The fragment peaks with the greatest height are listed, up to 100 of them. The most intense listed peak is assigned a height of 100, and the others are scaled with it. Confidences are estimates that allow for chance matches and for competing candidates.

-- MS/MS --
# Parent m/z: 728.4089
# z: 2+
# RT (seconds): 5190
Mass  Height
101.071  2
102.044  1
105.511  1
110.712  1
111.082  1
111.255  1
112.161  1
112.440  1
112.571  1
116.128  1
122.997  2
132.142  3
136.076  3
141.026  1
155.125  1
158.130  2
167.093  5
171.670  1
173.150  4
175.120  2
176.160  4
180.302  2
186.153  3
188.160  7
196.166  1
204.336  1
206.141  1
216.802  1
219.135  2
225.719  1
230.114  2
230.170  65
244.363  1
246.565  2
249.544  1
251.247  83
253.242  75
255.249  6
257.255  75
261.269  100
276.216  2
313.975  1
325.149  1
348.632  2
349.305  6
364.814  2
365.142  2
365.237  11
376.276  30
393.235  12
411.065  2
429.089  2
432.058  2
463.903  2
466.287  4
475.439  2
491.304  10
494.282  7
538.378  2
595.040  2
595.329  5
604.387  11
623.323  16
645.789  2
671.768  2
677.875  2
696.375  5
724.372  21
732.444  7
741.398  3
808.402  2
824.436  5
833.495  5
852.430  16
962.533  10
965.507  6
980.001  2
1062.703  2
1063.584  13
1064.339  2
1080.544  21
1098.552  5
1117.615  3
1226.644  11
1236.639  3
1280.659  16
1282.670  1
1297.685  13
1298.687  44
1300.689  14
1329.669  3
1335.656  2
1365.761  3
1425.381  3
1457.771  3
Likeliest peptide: [+229.1629]-YTETQLDK[+229.1629] (prob. 99%)
Modifications: a TMT 6/10/11-plex tag on the N-terminus and a TMT 6/10/11-plex tag on K8; Chemical formula: C59[13C]8H108N12[15N]2O21; Calculated monoisotopic mass: 1454.8023 Da; Share of listed intensity explained: 33%; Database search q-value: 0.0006; Observed mass: 1454.803 Da; Residues whose order the peaks leave open: none
Ion assignments: [(230.170, "intact tag"), (376.276, "y1"), (724.372, "b4"), (1080.544, "b7"), (623.323, "b3"), (852.430, "b5"), (1063.584, "y7"), (393.235, "b1"), (604.387, "y3"), (365.237, "a1"), (491.304, "y2"), (962.533, "y6"), (732.444, "y4"), (494.282, "b2"), (965.507, "b6"), (696.375, "a4"), (833.495, "y5"), (824.436, "a5"), (595.329, "a3"), (466.287, "a2"), (136.076, "immonium Y"), (101.071, "immonium Q")]

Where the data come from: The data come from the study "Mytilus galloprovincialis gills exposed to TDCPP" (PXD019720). The sample was obtained from Mytilus galloprovincialis. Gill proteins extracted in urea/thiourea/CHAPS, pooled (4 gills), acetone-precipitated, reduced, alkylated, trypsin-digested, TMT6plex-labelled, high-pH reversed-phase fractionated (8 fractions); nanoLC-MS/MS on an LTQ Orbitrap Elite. Sample details: run type: fraction series; material: gills; mixed conditions: control, solvent control (acetone) and TDCPP 10 µg/L at 7 and 28 days; extract: high pH reversed-phase peptide fraction; fraction: fraction 3. Digestion of the proteins employed trypsin. Tandem mass spectra were obtained on LTQ Orbitrap Elite.